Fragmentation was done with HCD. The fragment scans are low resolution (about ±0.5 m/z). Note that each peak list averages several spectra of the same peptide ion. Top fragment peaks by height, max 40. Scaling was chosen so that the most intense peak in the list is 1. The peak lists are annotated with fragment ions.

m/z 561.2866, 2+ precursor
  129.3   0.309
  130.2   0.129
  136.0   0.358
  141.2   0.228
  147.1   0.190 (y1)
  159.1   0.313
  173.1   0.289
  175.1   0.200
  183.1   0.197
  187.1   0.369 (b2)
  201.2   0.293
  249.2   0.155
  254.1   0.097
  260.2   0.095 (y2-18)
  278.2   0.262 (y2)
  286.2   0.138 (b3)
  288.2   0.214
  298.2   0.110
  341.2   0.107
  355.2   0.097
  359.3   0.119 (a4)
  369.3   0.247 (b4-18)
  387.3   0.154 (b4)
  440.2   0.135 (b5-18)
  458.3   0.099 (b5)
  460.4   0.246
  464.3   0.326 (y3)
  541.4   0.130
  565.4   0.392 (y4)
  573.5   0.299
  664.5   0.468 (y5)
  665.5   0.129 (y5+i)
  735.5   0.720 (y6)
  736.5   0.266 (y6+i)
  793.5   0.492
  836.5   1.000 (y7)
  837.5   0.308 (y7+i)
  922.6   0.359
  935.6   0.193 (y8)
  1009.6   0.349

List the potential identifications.
* ADVTAVTWMK, 99%